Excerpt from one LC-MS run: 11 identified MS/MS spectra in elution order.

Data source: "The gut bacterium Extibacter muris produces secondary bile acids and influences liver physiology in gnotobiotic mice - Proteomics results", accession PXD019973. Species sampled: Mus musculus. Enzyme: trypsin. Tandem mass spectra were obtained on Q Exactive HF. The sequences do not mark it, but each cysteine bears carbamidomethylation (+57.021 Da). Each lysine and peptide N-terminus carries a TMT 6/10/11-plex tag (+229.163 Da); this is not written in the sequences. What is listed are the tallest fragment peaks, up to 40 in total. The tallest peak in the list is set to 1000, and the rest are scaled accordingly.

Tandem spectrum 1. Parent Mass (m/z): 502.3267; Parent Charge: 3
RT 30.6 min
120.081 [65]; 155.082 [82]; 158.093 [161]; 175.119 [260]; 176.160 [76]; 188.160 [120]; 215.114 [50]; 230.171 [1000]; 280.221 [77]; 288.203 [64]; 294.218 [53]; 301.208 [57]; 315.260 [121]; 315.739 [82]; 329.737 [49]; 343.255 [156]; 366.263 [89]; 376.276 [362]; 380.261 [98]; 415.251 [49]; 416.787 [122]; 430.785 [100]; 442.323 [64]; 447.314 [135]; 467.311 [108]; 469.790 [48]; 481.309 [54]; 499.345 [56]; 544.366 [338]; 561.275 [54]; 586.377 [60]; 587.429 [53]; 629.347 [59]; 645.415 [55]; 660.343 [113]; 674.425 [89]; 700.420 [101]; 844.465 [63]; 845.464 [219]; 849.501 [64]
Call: KATTTPAK
Conf.: 0.99
PTMs: only the fixed ones
Error: -0.7 ppm
Explained intensity: 47%
Protein match: Nucleolin (Ncl, P09405)
Position in protein: 55-62
Peak annotations:
120.081 [65] "?"; 155.082 [82] "?"; 158.093 [161] "?"; 175.119 [260] "?"; 176.160 [76] "?"; 188.160 [120] "?"; 215.114 [50] "?"; 230.171 [1000] "tag ion"; 280.221 [77] "?"; 288.203 [64] "?"; 294.218 [53] "b1++"; 301.208 [57] "?"; 315.260 [121] "?"; 315.739 [82] "?"; 329.737 [49] "b2++"; 343.255 [156] "?"; 366.263 [89] "?"; 376.276 [362] "y1+"; 380.261 [98] "b3++"; 415.251 [49] "y6-H2O++"; 416.787 [122] "?"; 430.785 [100] "b4++"; 442.323 [64] "?"; 447.314 [135] "y2+"; 467.311 [108] "?"; 469.790 [48] "?"; 481.309 [54] "b5++"; 499.345 [56] "?"; 544.366 [338] "y3+"; 561.275 [54] "?"; 586.377 [60] "?"; 587.429 [53] "b1+"; 629.347 [59] "?"; 645.415 [55] "y4+"; 660.343 [113] "?"; 674.425 [89] "?"; 700.420 [101] "?"; 844.465 [63] "?"; 845.464 [219] "?"; 849.501 [64] "?"
Likely co-fragmented peptide: IVGSNAGR, 2+, precursor 501.80. Ions: 175.119 -> y1+, 442.323 -> b2+, 499.345 -> b3+, 561.275 -> y6+, 586.377 -> b4+, 660.343 -> y7+, 700.420 -> b5+

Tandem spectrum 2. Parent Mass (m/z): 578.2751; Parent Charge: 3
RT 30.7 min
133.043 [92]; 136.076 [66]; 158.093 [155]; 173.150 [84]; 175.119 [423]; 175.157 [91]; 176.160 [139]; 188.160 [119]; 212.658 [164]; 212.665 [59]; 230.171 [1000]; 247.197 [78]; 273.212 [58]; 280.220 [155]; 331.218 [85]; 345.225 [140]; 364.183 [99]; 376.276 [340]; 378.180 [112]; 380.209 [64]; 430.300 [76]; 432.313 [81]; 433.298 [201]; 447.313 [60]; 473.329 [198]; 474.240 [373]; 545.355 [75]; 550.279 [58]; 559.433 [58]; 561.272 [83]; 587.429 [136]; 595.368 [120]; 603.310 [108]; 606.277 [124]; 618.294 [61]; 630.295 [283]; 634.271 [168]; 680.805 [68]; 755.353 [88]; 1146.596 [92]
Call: EDCPQDREELGR
Conf.: 0.99
PTMs: only the fixed ones
Error: -0.8 ppm
Explained intensity: 51%
Protein match: FAD-linked sulfhydryl oxidase ALR (Gfer, P56213)
Position in protein: 86-97
Peak annotations:
133.043 [92] "imm C(cam)"; 136.076 [66] "?"; 158.093 [155] "y1-NH3+"; 173.150 [84] "?"; 175.119 [423] "y1+"; 175.157 [91] "?"; 176.160 [139] "?"; 188.160 [119] "?"; 212.658 [164] "?"; 212.665 [59] "?"; 230.171 [1000] "tag ion"; 247.197 [78] "?"; 273.212 [58] "?"; 280.220 [155] "?"; 331.218 [85] "a1+"; 345.225 [140] "y3+"; 364.183 [99] "?"; 376.276 [340] "?"; 378.180 [112] "?"; 380.209 [64] "y6++"; 430.300 [76] "?"; 432.313 [81] "?"; 433.298 [201] "?"; 447.313 [60] "?"; 473.329 [198] "?"; 474.240 [373] "b2+"; 545.355 [75] "?"; 550.279 [58] "y9++"; 559.433 [58] "?"; 561.272 [83] "?"; 587.429 [136] "?"; 595.368 [120] "?"; 603.310 [108] "y5+"; 606.277 [124] "a3+"; 618.294 [61] "?"; 630.295 [283] "y10++"; 634.271 [168] "b3+"; 680.805 [68] "?"; 755.353 [88] "?"; 1146.596 [92] "?"

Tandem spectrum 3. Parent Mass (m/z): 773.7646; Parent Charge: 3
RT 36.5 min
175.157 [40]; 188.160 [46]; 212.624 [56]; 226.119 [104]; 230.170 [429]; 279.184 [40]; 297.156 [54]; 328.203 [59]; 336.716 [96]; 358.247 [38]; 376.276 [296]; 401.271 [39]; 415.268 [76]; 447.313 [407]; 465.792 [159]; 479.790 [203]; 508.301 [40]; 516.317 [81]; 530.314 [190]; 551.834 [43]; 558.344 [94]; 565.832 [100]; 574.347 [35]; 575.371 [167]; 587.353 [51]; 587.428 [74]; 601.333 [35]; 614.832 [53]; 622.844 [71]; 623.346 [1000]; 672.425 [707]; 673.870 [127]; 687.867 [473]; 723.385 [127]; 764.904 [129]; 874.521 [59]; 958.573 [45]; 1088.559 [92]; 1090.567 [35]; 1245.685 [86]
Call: KQNETADEATTPQAK
Conf.: 0.99
PTMs: only the fixed ones
Error: +1.4 ppm
Explained intensity: 84%
Protein match: Nucleolar and coiled-body phosphoprotein 1 (Nolc1, E9Q5C9)
Position in protein: 590-604
Peak annotations:
175.157 [40] "?"; 188.160 [46] "?"; 212.624 [56] "?"; 226.119 [104] "int PQ"; 230.170 [429] "tag ion"; 279.184 [40] "?"; 297.156 [54] "int PQA"; 328.203 [59] "y4-NH3++"; 336.716 [96] "y4++"; 358.247 [38] "b2++"; 376.276 [296] "y1+"; 401.271 [39] "?"; 415.268 [76] "b3++"; 447.313 [407] "y2+"; 465.792 [159] "?"; 479.790 [203] "b4++"; 508.301 [40] "?"; 516.317 [81] "?"; 530.314 [190] "b5++"; 551.834 [43] "?"; 558.344 [94] "y3-NH3+"; 565.832 [100] "b6++"; 574.347 [35] "?"; 575.371 [167] "y3+"; 587.353 [51] "?"; 587.428 [74] "b1+"; 601.333 [35] "?"; 614.832 [53] "b7-NH3++"; 622.844 [71] "?"; 623.346 [1000] "b7++"; 672.425 [707] "y4+"; 673.870 [127] "?"; 687.867 [473] "b8++"; 723.385 [127] "b9++"; 764.904 [129] "b10-H2O++"; 874.521 [59] "y6+"; 958.573 [45] "b4+"; 1088.559 [92] "?"; 1090.567 [35] "?"; 1245.685 [86] "b7+"

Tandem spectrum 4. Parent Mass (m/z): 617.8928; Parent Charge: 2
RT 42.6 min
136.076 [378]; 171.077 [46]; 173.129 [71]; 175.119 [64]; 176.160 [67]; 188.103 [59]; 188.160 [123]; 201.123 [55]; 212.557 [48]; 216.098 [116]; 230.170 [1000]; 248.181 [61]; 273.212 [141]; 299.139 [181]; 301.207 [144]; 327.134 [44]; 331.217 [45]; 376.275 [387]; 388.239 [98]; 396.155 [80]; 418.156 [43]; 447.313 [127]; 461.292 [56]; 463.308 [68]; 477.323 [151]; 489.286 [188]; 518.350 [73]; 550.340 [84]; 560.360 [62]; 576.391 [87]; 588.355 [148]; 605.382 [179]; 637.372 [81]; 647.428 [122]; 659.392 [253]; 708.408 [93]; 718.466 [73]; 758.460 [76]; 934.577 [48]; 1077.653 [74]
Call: ASTVAVTK
Conf.: 0.99
PTMs: only the fixed ones
Error: +1.0 ppm
Explained intensity: 56%
Protein match: Golgin subfamily A member 3 (Golga3, P55937)
Position in protein: 201-208
Peak annotations:
136.076 [378] "?"; 171.077 [46] "?"; 173.129 [71] "?"; 175.119 [64] "?"; 176.160 [67] "?"; 188.103 [59] "?"; 188.160 [123] "?"; 201.123 [55] "?"; 212.557 [48] "?"; 216.098 [116] "?"; 230.170 [1000] "tag ion"; 248.181 [61] "?"; 273.212 [141] "a1+"; 299.139 [181] "?"; 301.207 [144] "b1+"; 327.134 [44] "?"; 331.217 [45] "?"; 376.275 [387] "y1+"; 388.239 [98] "b2+"; 396.155 [80] "?"; 418.156 [43] "?"; 447.313 [127] "?"; 461.292 [56] "a3+"; 463.308 [68] "?"; 477.323 [151] "y2+"; 489.286 [188] "b3+"; 518.350 [73] "?"; 550.340 [84] "?"; 560.360 [62] "a4+"; 576.391 [87] "y3+"; 588.355 [148] "b4+"; 605.382 [179] "?"; 637.372 [81] "?"; 647.428 [122] "y4+"; 659.392 [253] "b5+"; 708.408 [93] "?"; 718.466 [73] "?"; 758.460 [76] "b6+"; 934.577 [48] "y7+"; 1077.653 [74] "?"

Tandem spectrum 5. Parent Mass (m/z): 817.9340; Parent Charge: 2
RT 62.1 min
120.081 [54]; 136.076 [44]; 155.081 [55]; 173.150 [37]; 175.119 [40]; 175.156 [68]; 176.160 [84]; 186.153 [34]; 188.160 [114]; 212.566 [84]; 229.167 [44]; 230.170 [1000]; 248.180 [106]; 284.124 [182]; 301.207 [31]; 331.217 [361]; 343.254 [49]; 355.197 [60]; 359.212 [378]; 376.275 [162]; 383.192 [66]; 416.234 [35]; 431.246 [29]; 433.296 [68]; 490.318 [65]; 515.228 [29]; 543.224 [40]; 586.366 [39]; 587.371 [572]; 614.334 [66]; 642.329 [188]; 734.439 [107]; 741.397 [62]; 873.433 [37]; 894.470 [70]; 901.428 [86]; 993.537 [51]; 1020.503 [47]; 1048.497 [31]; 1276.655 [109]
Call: EPGEVCFPGGK
Conf.: 0.99
PTMs: only the fixed ones
Error: -0.3 ppm
Explained intensity: 81%
Protein match: Peroxisomal coenzyme A diphosphatase NUDT7 (Nudt7, Q99P30)
Position in protein: 67-77
Peak annotations:
120.081 [54] "imm F"; 136.076 [44] "?"; 155.081 [55] "int PG"; 173.150 [37] "?"; 175.119 [40] "?"; 175.156 [68] "?"; 176.160 [84] "?"; 186.153 [34] "?"; 188.160 [114] "?"; 212.566 [84] "?"; 229.167 [44] "?"; 230.170 [1000] "tag ion"; 248.180 [106] "?"; 284.124 [182] "int PGE"; 301.207 [31] "?"; 331.217 [361] "a1+"; 343.254 [49] "?"; 355.197 [60] "?"; 359.212 [378] "b1+"; 376.275 [162] "y1+"; 383.192 [66] "int PGEV"; 416.234 [35] "?"; 431.246 [29] "?"; 433.296 [68] "y2+"; 490.318 [65] "y3+"; 515.228 [29] "?"; 543.224 [40] "int PGEVC"; 586.366 [39] "?"; 587.371 [572] "y4+"; 614.334 [66] "a4+"; 642.329 [188] "b4+"; 734.439 [107] "y5+"; 741.397 [62] "b5+"; 873.433 [37] "a6+"; 894.470 [70] "y6+"; 901.428 [86] "b6+"; 993.537 [51] "y7+"; 1020.503 [47] "a7+"; 1048.497 [31] "b7+"; 1276.655 [109] "y10+"

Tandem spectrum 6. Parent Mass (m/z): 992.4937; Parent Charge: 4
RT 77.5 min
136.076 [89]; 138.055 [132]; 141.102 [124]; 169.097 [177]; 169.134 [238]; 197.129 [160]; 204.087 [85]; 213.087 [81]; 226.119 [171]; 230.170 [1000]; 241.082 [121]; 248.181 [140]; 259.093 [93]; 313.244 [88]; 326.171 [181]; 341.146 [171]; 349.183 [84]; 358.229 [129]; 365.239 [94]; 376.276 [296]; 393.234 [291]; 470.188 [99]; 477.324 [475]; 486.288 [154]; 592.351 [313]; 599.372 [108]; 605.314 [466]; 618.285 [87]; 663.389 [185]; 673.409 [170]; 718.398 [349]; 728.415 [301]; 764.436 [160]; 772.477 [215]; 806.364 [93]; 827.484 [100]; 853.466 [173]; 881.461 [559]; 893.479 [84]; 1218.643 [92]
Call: YPDLYPQDEEEEEEAKPVEPVEETADTK
Conf.: 0.90
PTMs: only the fixed ones
Error: +1.4 ppm
Explained intensity: 73%
Protein match: Mitochondrial intermembrane space import and assembly protein 40 (Chchd4, Q8VEA4)
Position in protein: 101-128
Peak annotations:
136.076 [89] "imm Y"; 138.055 [132] "?"; 141.102 [124] "?"; 169.097 [177] "?"; 169.134 [238] "int PV-CO"; 197.129 [160] "int PV"; 204.087 [85] "?"; 213.087 [81] "int PD"; 226.119 [171] "int PQ"; 230.170 [1000] "tag ion"; 241.082 [121] "int EE-H2O"; 248.181 [140] "?"; 259.093 [93] "int EE"; 313.244 [88] "?"; 326.171 [181] "int PDL"; 341.146 [171] "int PQD"; 349.183 [84] "?"; 358.229 [129] "?"; 365.239 [94] "a1+"; 376.276 [296] "y1+"; 393.234 [291] "b1+"; 470.188 [99] "int PQDE"; 477.324 [475] "y2+"; 486.288 [154] "?"; 592.351 [313] "y3+"; 599.372 [108] "?"; 605.314 [466] "b3+"; 618.285 [87] "?"; 663.389 [185] "y4+"; 673.409 [170] "?"; 718.398 [349] "b4+"; 728.415 [301] "?"; 764.436 [160] "y5+"; 772.477 [215] "?"; 806.364 [93] "?"; 827.484 [100] "?"; 853.466 [173] "a5+"; 881.461 [559] "b5+"; 893.479 [84] "y6+"; 1218.643 [92] "y9+"

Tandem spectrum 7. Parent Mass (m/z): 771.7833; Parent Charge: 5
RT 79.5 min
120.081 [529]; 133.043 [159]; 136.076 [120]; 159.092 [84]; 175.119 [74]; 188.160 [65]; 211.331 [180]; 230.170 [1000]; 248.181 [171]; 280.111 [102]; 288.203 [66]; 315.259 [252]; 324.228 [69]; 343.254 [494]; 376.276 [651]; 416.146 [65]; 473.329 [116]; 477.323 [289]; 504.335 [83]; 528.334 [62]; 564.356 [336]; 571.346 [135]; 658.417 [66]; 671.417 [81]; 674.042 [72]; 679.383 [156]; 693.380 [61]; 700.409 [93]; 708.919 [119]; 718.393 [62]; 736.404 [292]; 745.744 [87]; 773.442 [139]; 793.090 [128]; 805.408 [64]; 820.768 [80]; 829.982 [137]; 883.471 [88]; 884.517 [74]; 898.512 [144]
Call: LPMPYLKDELHHSGWNTCSSCFGDSTK
Conf.: 0.99
PTMs: only the fixed ones
Error: -0.9 ppm
Explained intensity: 78%
Peak annotations:
120.081 [529] "imm F"; 133.043 [159] "imm C(cam)"; 136.076 [120] "imm Y"; 159.092 [84] "imm W"; 175.119 [74] "?"; 188.160 [65] "?"; 211.331 [180] "?"; 230.170 [1000] "tag ion"; 248.181 [171] "?"; 280.111 [102] "?"; 288.203 [66] "?"; 315.259 [252] "a1+"; 324.228 [69] "?"; 343.254 [494] "b1+"; 376.276 [651] "y1+"; 416.146 [65] "?"; 473.329 [116] "?"; 477.323 [289] "y2+"; 504.335 [83] "?"; 528.334 [62] "?"; 564.356 [336] "y3+"; 571.346 [135] "b3+"; 658.417 [66] "?"; 671.417 [81] "?"; 674.042 [72] "b13+++"; 679.383 [156] "y4+"; 693.380 [61] "?"; 700.409 [93] "b8-NH3++"; 708.919 [119] "b8++"; 718.393 [62] "y5-H2O+"; 736.404 [292] "y5+"; 745.744 [87] "?"; 773.442 [139] "b9++"; 793.090 [128] "b16+++"; 805.408 [64] "?"; 820.768 [80] "?"; 829.982 [137] "b10++"; 883.471 [88] "y6+"; 884.517 [74] "?"; 898.512 [144] "b11++"

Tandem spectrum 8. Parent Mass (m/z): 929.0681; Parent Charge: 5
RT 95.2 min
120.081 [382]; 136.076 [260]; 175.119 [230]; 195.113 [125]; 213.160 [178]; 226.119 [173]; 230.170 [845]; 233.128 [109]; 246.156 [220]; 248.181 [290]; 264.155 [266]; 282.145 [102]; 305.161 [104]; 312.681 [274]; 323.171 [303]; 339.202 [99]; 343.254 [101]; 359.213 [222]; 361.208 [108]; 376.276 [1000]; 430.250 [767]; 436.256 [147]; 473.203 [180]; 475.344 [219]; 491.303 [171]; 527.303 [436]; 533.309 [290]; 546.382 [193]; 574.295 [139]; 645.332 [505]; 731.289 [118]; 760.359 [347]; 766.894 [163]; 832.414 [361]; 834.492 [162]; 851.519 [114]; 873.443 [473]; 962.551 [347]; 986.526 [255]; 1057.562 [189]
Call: EAPPPLQPPQPPSPTEDEKMPPYDEETQAIIDAAQEAR
Conf.: 0.90
PTMs: only the fixed ones
Error: +0.9 ppm
Explained intensity: 63%
Protein match: Glucosidase 2 subunit beta (Prkcsh, O08795)
Position in protein: 330-367
Peak annotations:
120.081 [382] "?"; 136.076 [260] "imm Y"; 175.119 [230] "y1+"; 195.113 [125] "int PP"; 213.160 [178] "?"; 226.119 [173] "int QP"; 230.170 [845] "tag ion"; 233.128 [109] "?"; 246.156 [220] "y2+"; 248.181 [290] "?"; 264.155 [266] "?"; 282.145 [102] "int PPS"; 305.161 [104] "?"; 312.681 [274] "?"; 323.171 [303] "y6++"; 339.202 [99] "int PLQ"; 343.254 [101] "?"; 359.213 [222] "b1+"; 361.208 [108] "?"; 376.276 [1000] "?"; 430.250 [767] "b2+"; 436.256 [147] "int PPLQ"; 473.203 [180] "int PPYD"; 475.344 [219] "?"; 491.303 [171] "?"; 527.303 [436] "b3+"; 533.309 [290] "int PPPLQ"; 546.382 [193] "?"; 574.295 [139] "y5+"; 645.332 [505] "y6+"; 731.289 [118] "int PPYDEE"; 760.359 [347] "y7+"; 766.894 [163] "?"; 832.414 [361] "?"; 834.492 [162] "b6+"; 851.519 [114] "?"; 873.443 [473] "y8+"; 962.551 [347] "b7+"; 986.526 [255] "y9+"; 1057.562 [189] "y10+"

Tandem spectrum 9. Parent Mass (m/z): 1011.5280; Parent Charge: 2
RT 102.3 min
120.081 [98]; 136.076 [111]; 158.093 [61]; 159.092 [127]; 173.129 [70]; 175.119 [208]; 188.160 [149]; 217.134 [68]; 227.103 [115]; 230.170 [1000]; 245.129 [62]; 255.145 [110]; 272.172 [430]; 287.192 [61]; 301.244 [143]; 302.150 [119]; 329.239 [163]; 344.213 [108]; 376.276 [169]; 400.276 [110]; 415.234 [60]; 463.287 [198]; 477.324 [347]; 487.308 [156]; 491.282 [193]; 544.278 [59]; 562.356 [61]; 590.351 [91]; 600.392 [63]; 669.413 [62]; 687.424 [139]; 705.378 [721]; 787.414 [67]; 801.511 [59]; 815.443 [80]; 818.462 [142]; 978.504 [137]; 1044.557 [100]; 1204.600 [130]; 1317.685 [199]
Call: GGFVDLPEYPFGLEPR
Conf.: 0.99
PTMs: only the fixed ones
Error: -2.3 ppm
Explained intensity: 72%
Protein match: S-methylmethionine--homocysteine S-methyltransferase BHMT2 (Bhmt2, Q91WS4)
Position in protein: 250-265
Peak annotations:
120.081 [98] "imm F"; 136.076 [111] "imm Y"; 158.093 [61] "y1-NH3+"; 159.092 [127] "?"; 173.129 [70] "?"; 175.119 [208] "y1+"; 188.160 [149] "?"; 217.134 [68] "int PF-CO"; 227.103 [115] "int PE"; 230.170 [1000] "tag ion"; 245.129 [62] "int PF"; 255.145 [110] "y2-NH3+"; 272.172 [430] "y2+"; 287.192 [61] "b1+"; 301.244 [143] "?"; 302.150 [119] "int PFG"; 329.239 [163] "?"; 344.213 [108] "b2+"; 376.276 [169] "?"; 400.276 [110] "?"; 415.234 [60] "int PFGL"; 463.287 [198] "a3+"; 477.324 [347] "?"; 487.308 [156] "?"; 491.282 [193] "b3+"; 544.278 [59] "int PFGLE"; 562.356 [61] "a4+"; 590.351 [91] "b4+"; 600.392 [63] "?"; 669.413 [62] "?"; 687.424 [139] "?"; 705.378 [721] "b5+"; 787.414 [67] "?"; 801.511 [59] "?"; 815.443 [80] "y7+"; 818.462 [142] "b6+"; 978.504 [137] "y8+"; 1044.557 [100] "b8+"; 1204.600 [130] "y10+"; 1317.685 [199] "y11+"

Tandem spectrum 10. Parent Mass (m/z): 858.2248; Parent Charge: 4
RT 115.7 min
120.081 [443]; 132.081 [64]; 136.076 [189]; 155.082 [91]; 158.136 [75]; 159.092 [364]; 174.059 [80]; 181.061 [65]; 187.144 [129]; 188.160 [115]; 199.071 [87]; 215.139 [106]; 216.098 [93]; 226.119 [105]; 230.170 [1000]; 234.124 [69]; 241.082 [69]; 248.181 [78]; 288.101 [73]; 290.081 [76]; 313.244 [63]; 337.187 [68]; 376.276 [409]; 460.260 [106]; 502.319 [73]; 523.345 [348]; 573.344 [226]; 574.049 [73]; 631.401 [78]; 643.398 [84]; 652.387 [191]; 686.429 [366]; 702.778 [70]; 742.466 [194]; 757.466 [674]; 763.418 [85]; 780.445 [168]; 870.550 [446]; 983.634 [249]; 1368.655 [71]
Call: ETLLALLPGLSISAHQNYAEWLQEFK
Conf.: 0.90
PTMs: only the fixed ones
Error: -1.4 ppm
Explained intensity: 75%
Protein match: Ribosome-binding protein 1 (Rrbp1, Q99PL5)
Position in protein: 1265-1290
Peak annotations:
120.081 [443] "imm F"; 132.081 [64] "?"; 136.076 [189] "imm Y"; 155.082 [91] "int PG"; 158.136 [75] "?"; 159.092 [364] "imm W"; 174.059 [80] "?"; 181.061 [65] "?"; 187.144 [129] "int TL-CO"; 188.160 [115] "?"; 199.071 [87] "?"; 215.139 [106] "int TL"; 216.098 [93] "?"; 226.119 [105] "?"; 230.170 [1000] "tag ion"; 234.124 [69] "?"; 241.082 [69] "?"; 248.181 [78] "?"; 288.101 [73] "?"; 290.081 [76] "?"; 313.244 [63] "?"; 337.187 [68] "?"; 376.276 [409] "y1+"; 460.260 [106] "b2+"; 502.319 [73] "?"; 523.345 [348] "y2+"; 573.344 [226] "b3+"; 574.049 [73] "?"; 631.401 [78] "?"; 643.398 [84] "?"; 652.387 [191] "y3+"; 686.429 [366] "b4+"; 702.778 [70] "?"; 742.466 [194] "?"; 757.466 [674] "b5+"; 763.418 [85] "y4-NH3+"; 780.445 [168] "y4+"; 870.550 [446] "b6+"; 983.634 [249] "b7+"; 1368.655 [71] "?"

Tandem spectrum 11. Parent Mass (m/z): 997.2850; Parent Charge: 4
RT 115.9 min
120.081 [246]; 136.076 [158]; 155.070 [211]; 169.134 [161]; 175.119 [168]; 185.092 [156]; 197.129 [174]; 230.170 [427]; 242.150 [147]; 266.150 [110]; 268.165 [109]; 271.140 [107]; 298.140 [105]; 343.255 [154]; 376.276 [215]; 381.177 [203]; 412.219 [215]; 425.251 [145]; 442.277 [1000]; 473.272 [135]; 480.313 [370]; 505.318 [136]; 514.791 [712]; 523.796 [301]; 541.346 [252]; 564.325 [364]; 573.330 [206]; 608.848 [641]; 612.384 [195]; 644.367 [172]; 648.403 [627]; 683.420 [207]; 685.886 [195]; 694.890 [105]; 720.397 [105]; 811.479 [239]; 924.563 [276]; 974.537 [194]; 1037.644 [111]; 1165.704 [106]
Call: LHPAPEATVAATCAFPSVQAAVDSTVQILQAAVPVAR
Conf.: 0.99
PTMs: only the fixed ones
Error: -4.7 ppm
Explained intensity: 88%
Protein match: Probable D-lactate dehydrogenase, mitochondrial (Ldhd, Q7TNG8)
Position in protein: 239-275
Peak annotations:
120.081 [246] "imm F"; 136.076 [158] "?"; 155.070 [211] "?"; 169.134 [161] "int VP-CO"; 175.119 [168] "y1+"; 185.092 [156] "int PS"; 197.129 [174] "int VP"; 230.170 [427] "tag ion"; 242.150 [147] "int QI"; 266.150 [110] "int PAP"; 268.165 [109] "int AVP"; 271.140 [107] "int QAA"; 298.140 [105] "int APE"; 343.255 [154] "b1+"; 376.276 [215] "?"; 381.177 [203] "?"; 412.219 [215] "int PSVQ"; 425.251 [145] "y4-NH3+"; 442.277 [1000] "y4+"; 473.272 [135] "b7++"; 480.313 [370] "b2+"; 505.318 [136] "?"; 514.791 [712] "b8-H2O++"; 523.796 [301] "b8++"; 541.346 [252] "y5+"; 564.325 [364] "b9-H2O++"; 573.330 [206] "b9++"; 608.848 [641] "b10++"; 612.384 [195] "y6+"; 644.367 [172] "b11++"; 648.403 [627] "b4+"; 683.420 [207] "y7+"; 685.886 [195] "b12-H2O++"; 694.890 [105] "b12++"; 720.397 [105] "?"; 811.479 [239] "y8+"; 924.563 [276] "y9+"; 974.537 [194] "?"; 1037.644 [111] "y10+"; 1165.704 [106] "y11+"